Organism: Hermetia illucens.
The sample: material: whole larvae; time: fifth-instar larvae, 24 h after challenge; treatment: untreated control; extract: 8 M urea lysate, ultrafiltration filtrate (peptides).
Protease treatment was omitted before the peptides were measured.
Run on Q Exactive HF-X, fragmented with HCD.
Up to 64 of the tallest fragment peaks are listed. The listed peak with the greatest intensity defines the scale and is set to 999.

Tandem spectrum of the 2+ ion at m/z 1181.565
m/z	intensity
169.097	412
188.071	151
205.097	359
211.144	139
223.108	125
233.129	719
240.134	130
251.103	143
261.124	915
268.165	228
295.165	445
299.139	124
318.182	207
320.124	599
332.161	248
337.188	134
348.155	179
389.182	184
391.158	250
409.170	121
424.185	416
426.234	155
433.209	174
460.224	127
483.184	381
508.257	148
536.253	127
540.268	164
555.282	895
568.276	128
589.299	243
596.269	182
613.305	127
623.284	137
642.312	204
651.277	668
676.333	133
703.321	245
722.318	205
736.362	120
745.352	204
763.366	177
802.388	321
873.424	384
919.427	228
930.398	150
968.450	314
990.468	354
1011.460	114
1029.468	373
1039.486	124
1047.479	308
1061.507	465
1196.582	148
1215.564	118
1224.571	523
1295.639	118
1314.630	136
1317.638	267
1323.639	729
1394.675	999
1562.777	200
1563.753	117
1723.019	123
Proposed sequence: SYSALPYHAAYVAPAYGFDLW
Match probability: 0.99
Not ruled out: n/a
Formula: C116H152N24O30; Share of listed intensity explained: 45%; Bond coverage: 12 of 20; Protein match: Uncharacterized protein (HERILL_LOCUS4050, A0A7R8UHV2); Location: 52-72; Taxon: Hermetia illucens
Labelled peaks:
169.097	412	none
188.071	151	none
205.097	359	y_1
211.144	139	none
223.108	125	a_2
233.129	719	none
240.134	130	internal APA
251.103	143	b_2
261.124	915	none
268.165	228	internal VAP
295.165	445	none
299.139	124	none
318.182	207	y_2
320.124	599	b_3-H2O
332.161	248	internal PAY
337.188	134	none
348.155	179	none
389.182	184	internal PAYG
391.158	250	b_4-H2O
409.170	121	b_4
424.185	416	none
426.234	155	none
433.209	174	y_3
460.224	127	none
483.184	381	none
508.257	148	none
536.253	127	internal PAYGF
540.268	164	none
555.282	895	none
568.276	128	none
589.299	243	none
596.269	182	none
613.305	127	none
623.284	137	none
642.312	204	none
651.277	668	internal PAYGFD
676.333	133	none
703.321	245	internal PYHAAY
722.318	205	none
736.362	120	none
745.352	204	none
763.366	177	none
802.388	321	none
873.424	384	none
919.427	228	b_8
930.398	150	none
968.450	314	y_8
990.468	354	b_9
1011.460	114	none
1029.468	373	none
1039.486	124	y_9
1047.479	308	none
1061.507	465	b_10
1196.582	148	a_11
1215.564	118	none
1224.571	523	b_11
1295.639	118	a_12
1314.630	136	none
1317.638	267	none
1323.639	729	b_12
1394.675	999	b_13
1562.777	200	b_15
1563.753	117	none
1723.019	123	none